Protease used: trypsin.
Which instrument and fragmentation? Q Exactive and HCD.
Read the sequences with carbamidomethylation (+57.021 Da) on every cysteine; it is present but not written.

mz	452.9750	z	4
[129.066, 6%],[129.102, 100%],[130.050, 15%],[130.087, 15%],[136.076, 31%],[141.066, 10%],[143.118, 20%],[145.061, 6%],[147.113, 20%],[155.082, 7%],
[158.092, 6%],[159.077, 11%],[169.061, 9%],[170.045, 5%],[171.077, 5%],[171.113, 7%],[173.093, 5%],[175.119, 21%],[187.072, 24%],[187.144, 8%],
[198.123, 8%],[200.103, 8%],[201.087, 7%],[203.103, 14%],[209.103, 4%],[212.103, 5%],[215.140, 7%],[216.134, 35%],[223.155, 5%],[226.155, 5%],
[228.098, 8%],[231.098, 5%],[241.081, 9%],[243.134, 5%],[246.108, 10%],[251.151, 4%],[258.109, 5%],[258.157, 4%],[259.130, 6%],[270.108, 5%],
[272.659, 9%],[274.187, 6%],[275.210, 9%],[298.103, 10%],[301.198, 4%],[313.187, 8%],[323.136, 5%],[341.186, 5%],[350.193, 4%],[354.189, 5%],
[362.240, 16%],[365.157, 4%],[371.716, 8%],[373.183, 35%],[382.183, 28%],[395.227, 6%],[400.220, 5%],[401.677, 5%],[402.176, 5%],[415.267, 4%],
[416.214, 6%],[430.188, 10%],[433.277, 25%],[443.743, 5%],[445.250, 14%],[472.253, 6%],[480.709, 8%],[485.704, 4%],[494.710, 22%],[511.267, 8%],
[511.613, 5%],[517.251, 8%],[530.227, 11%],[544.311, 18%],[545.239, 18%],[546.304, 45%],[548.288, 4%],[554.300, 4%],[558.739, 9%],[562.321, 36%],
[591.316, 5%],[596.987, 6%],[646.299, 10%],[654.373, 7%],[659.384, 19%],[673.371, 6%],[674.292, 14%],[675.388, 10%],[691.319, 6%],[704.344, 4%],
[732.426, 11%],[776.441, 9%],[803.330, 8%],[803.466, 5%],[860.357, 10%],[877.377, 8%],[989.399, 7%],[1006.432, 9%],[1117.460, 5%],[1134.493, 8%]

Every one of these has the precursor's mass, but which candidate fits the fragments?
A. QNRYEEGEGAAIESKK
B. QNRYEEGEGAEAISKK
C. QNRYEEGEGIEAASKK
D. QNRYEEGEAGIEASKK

Answer D: QNRYEEGEAGIEASKK. Matched ions (b and y): 8 for A, 8 for B, 8 for C and 11 for D.

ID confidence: high
Peak identities: [(147.113, "y1+"), (275.210, "y2+"), (362.240, "y3+"), (433.277, "y4+"), (562.321, "y5+"), (732.426, "y7+"), (803.466, "y8+"), (691.319, "b5+"), (877.377, "b7+"), (1006.432, "b8+"), (1134.493, "b10+"), (129.102, "y1-H2O+"), (130.087, "y1-NH3+"), (415.267, "y4-H2O+"), (544.311, "y5-H2O+"), (272.659, "y5-H2O++"), (382.183, "b3-NH3+"), (545.239, "b4-NH3+"), (674.292, "b5-NH3+"), (803.330, "b6-NH3+"), (401.677, "b6-H2O++"), (402.176, "b6-NH3++"), (860.357, "b7-NH3+"), (430.188, "b7-H2O++"), (989.399, "b8-NH3+"), (494.710, "b8-H2O++"), (530.227, "b9-H2O++"), (1117.460, "b10-NH3+"), (558.739, "b10-H2O++"), (258.109, "GEA internal"), (416.214, "EASK internal"), (136.076, "imm. Y")]